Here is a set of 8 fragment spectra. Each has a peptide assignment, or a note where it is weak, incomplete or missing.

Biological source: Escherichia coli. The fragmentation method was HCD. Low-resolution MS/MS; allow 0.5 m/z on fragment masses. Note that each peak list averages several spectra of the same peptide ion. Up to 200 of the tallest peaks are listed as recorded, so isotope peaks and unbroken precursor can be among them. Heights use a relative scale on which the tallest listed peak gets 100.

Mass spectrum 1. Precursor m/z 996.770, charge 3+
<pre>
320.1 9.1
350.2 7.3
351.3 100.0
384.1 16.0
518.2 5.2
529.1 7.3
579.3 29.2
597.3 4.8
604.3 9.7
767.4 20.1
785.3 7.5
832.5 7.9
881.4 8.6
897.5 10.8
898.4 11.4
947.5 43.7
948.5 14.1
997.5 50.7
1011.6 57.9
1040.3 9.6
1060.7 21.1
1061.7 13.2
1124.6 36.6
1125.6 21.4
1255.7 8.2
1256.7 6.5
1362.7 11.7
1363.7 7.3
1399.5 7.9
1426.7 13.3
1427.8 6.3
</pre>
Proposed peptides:
* GGDGNYGYNAATEEYGNMIDM(+15.99)GIL(+6.02)DPTK (confidence 0.90)
Matched peaks: 579.3 (y_5) | 1011.6 (y_9) | 1124.6 (y_10) | 1255.7 (y_11) | 1426.7 (y_13) | 898.4 (b_9) | 1040.3 (b_11) | 1399.5 (b_14) | 384.1 (b_5-NH3) | 604.3 (b_7-NH3) | 881.4 (b_9-NH3) | 1125.6 (y_10 M+1) | 1256.7 (y_11 M+1) | 1427.8 (y_13 M+1)

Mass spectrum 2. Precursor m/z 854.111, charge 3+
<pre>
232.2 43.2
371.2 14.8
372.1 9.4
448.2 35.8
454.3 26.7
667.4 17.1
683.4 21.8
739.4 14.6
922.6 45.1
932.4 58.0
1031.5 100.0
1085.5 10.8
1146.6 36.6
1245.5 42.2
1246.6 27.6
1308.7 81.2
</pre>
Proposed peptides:
* AASQLVNPGESVVINC(+57.02)GSTAFLLGR (confidence 0.60)
Matched peaks: 232.2 (y_2) | 1308.7 (y_12) | 1245.5 (y_24²⁺) | 683.4 (b_14²⁺) | 454.3 (b_5-NH3) | 667.4 (b_7-NH3)

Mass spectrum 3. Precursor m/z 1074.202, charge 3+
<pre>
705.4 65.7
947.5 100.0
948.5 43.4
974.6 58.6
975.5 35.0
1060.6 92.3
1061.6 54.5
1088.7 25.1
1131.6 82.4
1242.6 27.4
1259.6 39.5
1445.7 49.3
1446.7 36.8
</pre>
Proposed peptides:
* KL(+6.02)GVDIDNLLC(+57.02)SQPDTGEQALEIC(+57.02)DALAR (confidence 0.90)
Matched peaks: 705.4 (y_6) | 947.5 (y_8) | 1060.6 (y_9) | 1131.6 (y_10) | 1259.6 (y_11) | 1445.7 (y_13) | 974.6 (b_9) | 1242.6 (y_11-NH3) | 948.5 (y_8 M+1) | 975.5 (b_9 M+1) | 1061.6 (y_9 M+1) | 1446.7 (y_13 M+1)

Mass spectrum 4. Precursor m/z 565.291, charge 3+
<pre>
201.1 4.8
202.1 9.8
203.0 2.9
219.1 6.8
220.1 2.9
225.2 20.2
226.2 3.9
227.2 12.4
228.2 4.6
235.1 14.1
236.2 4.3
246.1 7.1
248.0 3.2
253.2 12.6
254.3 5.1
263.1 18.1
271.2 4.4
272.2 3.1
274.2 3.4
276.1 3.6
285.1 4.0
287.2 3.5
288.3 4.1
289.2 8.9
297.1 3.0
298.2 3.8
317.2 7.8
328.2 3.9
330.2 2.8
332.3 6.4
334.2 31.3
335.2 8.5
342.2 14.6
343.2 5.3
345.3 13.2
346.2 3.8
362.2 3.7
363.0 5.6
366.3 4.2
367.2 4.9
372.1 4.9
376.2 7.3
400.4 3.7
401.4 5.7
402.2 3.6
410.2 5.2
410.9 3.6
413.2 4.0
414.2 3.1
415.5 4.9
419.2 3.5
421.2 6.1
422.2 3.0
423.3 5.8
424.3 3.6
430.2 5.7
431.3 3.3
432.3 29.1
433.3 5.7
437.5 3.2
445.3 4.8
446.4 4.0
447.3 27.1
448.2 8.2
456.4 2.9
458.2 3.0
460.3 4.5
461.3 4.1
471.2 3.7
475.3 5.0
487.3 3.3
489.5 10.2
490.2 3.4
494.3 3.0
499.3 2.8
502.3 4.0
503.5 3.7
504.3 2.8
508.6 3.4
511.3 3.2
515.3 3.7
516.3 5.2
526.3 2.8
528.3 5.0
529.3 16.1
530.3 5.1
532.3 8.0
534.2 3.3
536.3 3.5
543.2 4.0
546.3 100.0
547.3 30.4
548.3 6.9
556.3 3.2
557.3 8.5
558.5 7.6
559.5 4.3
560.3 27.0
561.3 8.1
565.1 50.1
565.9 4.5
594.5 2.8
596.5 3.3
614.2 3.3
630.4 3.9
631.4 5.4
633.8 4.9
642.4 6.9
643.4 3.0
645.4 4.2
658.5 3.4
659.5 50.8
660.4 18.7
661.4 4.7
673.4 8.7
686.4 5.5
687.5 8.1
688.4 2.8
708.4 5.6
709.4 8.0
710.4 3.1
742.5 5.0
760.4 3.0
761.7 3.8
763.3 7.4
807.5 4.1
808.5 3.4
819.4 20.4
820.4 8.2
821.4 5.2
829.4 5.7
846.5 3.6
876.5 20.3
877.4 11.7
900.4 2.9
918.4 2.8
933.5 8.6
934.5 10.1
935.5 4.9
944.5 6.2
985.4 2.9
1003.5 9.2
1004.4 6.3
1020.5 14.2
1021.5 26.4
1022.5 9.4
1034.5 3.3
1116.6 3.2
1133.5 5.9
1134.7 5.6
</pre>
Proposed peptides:
* IIDFALSN(+0.98)C(+57.02)INSGIR (confidence 0.95)
Matched peaks: 288.3 (y_2) | 345.3 (y_3) | 432.3 (y_4) | 546.3 (y_5) | 659.5 (y_6) | 819.4 (y_7) | 934.5 (y_8) | 1021.5 (y_9) | 227.2 (b_2) | 342.2 (b_3) | 560.3 (b_5) | 673.4 (b_6) | 529.3 (y_5-NH3) | 1003.5 (y_9-H2O) | 532.3 (a_5) | 433.3 (y_4 M+1) | 530.3 (y_5-NH3 M+1) | 547.3 (y_5 M+1) | 561.3 (b_5 M+1) | 660.4 (y_6 M+1) | 820.4 (y_7 M+1) | 935.5 (y_8 M+1) | 1022.5 (y_9 M+1)

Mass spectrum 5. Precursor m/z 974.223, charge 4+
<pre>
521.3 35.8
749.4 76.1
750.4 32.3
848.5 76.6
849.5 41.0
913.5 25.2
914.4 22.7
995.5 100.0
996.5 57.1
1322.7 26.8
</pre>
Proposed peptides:
* HLAGAAIDVFPTEPATNSDPFTSPLC(+57.02)EFDNVLLTPH (confidence 0.60)
Matched peaks: 521.3 (b_6) | 749.4 (b_8) | 848.5 (b_9) | 995.5 (b_10) | 1322.7 (b_13) | 750.4 (b_8 M+1) | 849.5 (b_9 M+1) | 996.5 (b_10 M+1)

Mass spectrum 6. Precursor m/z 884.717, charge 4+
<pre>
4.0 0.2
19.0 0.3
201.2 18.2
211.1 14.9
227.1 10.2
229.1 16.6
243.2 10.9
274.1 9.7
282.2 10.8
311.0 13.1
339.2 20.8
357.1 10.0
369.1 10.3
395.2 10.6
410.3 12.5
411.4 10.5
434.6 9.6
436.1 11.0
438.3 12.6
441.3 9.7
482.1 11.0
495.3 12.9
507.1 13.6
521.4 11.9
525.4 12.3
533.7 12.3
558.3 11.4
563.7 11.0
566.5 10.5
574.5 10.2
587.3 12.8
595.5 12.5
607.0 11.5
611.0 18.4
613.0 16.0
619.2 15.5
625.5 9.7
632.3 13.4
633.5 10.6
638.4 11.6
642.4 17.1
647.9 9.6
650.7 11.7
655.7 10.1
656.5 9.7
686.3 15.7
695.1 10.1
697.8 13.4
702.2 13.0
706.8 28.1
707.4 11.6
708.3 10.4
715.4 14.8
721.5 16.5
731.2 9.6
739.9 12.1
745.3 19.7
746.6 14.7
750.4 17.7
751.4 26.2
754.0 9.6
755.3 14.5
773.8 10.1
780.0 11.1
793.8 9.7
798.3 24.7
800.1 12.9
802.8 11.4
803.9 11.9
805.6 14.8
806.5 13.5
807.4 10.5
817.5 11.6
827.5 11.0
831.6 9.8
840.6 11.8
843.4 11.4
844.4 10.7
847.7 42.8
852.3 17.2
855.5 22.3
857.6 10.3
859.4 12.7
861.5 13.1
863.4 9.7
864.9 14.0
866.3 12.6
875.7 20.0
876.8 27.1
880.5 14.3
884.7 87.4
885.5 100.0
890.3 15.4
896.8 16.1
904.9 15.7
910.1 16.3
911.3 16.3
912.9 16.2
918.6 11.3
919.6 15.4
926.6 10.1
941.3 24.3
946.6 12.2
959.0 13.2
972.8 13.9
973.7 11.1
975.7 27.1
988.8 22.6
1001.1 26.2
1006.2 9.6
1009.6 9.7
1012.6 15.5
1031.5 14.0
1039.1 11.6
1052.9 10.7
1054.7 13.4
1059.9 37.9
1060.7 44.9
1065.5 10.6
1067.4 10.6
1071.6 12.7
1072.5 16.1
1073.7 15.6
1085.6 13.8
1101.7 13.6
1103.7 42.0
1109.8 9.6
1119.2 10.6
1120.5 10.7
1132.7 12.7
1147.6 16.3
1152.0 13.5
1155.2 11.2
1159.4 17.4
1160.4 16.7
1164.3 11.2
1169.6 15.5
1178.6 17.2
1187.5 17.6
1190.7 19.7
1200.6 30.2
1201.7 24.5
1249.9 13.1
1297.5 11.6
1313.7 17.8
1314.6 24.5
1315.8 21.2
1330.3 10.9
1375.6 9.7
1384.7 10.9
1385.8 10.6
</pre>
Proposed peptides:
* EVGAVSVVDNTFLSPALQNPLALGADLVLHSC(+57.02)TK (confidence 0.90)
Matched peaks: 495.3 (y_4) | 632.3 (y_5) | 745.3 (y_6) | 1072.5 (y_9) | 1200.6 (y_11) | 1313.7 (y_12) | 1384.7 (y_13) | 975.7 (y_18²⁺) | 1059.9 (y_20²⁺) | 1060.7 (y_30³⁺) | 229.1 (b_2) | 357.1 (b_4) | 642.4 (b_7) | 1071.6 (b_11) | 827.5 (y_7-NH3) | 438.3 (b_5-H2O) | 201.2 (a_2) | 880.5 (precursor-H2O⁴⁺) | 1201.7 (y_11 M+1) | 1385.8 (y_13 M+1)

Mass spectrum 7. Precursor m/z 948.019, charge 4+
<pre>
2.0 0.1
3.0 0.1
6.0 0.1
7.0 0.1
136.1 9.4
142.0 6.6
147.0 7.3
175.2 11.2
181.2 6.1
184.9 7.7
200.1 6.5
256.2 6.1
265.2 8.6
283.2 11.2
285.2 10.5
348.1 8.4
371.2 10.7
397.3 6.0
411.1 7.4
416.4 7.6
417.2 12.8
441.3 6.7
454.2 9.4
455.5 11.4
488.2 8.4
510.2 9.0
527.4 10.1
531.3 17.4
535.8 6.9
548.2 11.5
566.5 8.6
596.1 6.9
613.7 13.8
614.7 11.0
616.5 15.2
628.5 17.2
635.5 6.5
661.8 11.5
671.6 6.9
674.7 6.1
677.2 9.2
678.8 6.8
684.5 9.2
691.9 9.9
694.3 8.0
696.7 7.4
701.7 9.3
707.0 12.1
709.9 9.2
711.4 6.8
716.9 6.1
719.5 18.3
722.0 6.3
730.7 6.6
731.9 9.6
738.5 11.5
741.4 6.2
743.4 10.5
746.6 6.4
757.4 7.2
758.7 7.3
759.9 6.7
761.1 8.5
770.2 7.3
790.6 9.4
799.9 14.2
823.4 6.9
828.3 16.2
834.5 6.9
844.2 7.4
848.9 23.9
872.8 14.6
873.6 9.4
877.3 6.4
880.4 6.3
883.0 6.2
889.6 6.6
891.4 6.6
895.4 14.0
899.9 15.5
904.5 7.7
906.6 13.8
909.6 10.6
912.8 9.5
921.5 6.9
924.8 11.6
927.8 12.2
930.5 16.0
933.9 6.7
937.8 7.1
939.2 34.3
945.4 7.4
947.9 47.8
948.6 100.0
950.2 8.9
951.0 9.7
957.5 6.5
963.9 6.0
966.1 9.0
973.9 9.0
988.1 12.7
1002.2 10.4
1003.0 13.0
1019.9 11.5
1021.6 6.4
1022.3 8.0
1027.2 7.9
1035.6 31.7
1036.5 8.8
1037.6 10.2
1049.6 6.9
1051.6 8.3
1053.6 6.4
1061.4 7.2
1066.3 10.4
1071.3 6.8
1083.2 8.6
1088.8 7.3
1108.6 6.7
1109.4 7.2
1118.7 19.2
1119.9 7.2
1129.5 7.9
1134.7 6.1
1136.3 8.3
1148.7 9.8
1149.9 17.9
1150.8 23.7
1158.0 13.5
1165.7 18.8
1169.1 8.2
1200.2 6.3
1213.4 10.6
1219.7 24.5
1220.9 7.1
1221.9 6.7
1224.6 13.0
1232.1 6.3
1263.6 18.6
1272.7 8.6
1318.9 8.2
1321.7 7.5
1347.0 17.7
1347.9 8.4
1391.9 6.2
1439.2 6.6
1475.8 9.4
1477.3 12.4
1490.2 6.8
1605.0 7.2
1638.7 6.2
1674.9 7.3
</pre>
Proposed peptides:
* ALLNRPQLLVLDEPTQGVDVNGQVALYDLIDQLR (confidence 0.99)
Matched peaks: 175.2 (y_1) | 416.4 (y_3) | 531.3 (y_4) | 757.4 (y_6) | 1035.6 (y_8) | 1148.7 (y_9) | 1219.7 (y_10) | 966.1 (y_17²⁺) | 1109.4 (y_20²⁺) | 1158.0 (y_21²⁺) | 285.2 (b_5²⁺) | 397.3 (b_7²⁺) | 906.6 (b_8) | 1118.7 (b_10) | 616.5 (b_11²⁺) | 1347.0 (b_12) | 1475.8 (b_13) | 738.5 (b_13²⁺) | 930.5 (b_17²⁺) | 889.6 (b_8-NH3) | 1134.7 (b_21-H2O²⁺) | 136.1 (immonium Y) | 1036.5 (y_8 M+1) | 1119.9 (b_10 M+1) | 1220.9 (y_10 M+1) | 1347.9 (b_12 M+1)

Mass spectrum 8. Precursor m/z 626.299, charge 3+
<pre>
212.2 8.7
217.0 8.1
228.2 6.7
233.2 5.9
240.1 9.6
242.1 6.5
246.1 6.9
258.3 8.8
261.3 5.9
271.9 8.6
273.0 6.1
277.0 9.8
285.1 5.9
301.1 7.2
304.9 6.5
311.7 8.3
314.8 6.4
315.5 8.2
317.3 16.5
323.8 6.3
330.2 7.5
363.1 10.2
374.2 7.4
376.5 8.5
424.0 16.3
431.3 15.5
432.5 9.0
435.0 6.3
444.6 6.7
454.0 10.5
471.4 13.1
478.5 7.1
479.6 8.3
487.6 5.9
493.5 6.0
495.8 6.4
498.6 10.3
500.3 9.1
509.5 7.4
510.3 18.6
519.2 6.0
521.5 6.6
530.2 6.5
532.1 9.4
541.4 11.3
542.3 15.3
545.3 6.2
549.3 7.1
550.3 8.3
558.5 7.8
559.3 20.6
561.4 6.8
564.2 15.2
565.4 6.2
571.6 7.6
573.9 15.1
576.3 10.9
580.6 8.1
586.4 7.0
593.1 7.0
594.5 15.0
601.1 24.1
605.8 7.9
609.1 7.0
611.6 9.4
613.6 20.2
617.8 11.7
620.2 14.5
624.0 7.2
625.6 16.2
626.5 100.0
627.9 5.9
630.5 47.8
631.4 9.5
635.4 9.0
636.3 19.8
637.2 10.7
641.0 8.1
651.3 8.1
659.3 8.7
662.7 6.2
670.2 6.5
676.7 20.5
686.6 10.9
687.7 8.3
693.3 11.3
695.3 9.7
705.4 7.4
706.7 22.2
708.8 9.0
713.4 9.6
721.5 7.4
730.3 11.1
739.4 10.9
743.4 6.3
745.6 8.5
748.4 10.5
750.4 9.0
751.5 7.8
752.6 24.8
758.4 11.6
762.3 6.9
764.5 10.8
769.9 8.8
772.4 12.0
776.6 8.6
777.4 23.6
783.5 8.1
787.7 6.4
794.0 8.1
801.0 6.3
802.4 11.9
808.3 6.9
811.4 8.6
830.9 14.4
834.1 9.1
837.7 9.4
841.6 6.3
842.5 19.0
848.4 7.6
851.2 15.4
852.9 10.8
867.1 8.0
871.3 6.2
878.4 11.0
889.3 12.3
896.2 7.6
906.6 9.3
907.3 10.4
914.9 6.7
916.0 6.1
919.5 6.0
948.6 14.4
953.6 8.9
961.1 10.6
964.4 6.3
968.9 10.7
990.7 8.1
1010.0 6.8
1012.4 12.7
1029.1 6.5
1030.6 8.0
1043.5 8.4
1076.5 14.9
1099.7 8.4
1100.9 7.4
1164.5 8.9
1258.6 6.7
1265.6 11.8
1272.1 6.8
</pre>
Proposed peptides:
* AAN(+0.98)AGGVATSGLEM(+15.99)AQNAAR (confidence 0.90)
* AANAGGVATSGLEM(+15.99)AQN(+0.98)AAR (confidence 0.10)
Matched peaks (first sequence): 317.3 (y_3) | 431.3 (y_4) | 559.3 (y_5) | 630.5 (y_6) | 777.4 (y_7) | 510.3 (y_9²⁺) | 1076.5 (y_10) | 542.3 (b_7) | 228.2 (y_2-H2O) | 631.4 (y_6 M+1)